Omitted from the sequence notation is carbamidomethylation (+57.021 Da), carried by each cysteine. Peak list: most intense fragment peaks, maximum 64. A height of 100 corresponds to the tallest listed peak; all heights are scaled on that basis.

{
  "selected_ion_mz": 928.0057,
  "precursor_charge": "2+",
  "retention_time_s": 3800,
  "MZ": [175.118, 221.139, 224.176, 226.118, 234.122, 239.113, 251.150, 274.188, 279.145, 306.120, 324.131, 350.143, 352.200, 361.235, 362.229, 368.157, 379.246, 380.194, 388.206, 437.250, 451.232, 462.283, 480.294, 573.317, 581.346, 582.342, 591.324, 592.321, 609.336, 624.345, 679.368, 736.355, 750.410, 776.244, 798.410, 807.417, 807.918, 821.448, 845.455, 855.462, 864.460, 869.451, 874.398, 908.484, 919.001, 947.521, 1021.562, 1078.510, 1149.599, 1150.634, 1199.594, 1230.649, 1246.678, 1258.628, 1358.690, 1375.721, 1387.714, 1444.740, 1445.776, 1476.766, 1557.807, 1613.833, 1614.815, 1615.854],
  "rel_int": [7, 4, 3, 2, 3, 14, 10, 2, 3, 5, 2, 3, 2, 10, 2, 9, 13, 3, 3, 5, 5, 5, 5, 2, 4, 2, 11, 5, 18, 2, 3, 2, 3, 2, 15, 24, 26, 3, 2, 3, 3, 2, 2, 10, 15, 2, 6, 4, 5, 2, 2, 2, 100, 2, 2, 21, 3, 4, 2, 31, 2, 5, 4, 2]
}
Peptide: KIHTEPQLSAALEYVR (99%)
PTMs: none | Precursor error: -1.7 ppm | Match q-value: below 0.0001 | Protein match: Glutamine--tRNA ligase (QARS1, P47897) | Residues: 80-95 | Measured neutral mass: 1853.997 Da | Order not fixed by the main ion series: K1-I2, P6-Q7, L12-E13
Fragment matches: 175.118 y1, 274.188 y2, 437.250 y3, 679.368 y5, 750.410 y6, 821.448 y7, 908.484 y8, 1021.562 y9, 1246.678 y11, 1375.721 y12, 1476.766 y13, 1613.833 y14, 807.417 y14^2, 379.246 b3, 480.294 b4, 609.336 b5, 947.521 b8, 1358.690 y12-NH3, 798.410 y14-H2O^2, 224.176 b2-H2O, 361.235 b3-H2O, 462.283 b4-H2O, 591.324 b5-H2O, 919.001 precursor-H2O^2, 226.118 int. PQ, 239.113 int. HT, 251.150 int. IH, 350.143 int. HTE-H2O, 352.200 int. IHT, 368.157 int. HTE, 807.918 y14^2 M+1

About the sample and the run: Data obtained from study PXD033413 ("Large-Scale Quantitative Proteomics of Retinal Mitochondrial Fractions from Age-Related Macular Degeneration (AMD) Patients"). The sample was taken from Homo sapiens. Sample conditions: material: retinal pigment epithelium, organelle-enriched fraction; clinical group: early AMD (Minnesota Grading System stage 2). Protease used: trypsin. Spectra from Orbitrap Fusion Lumos.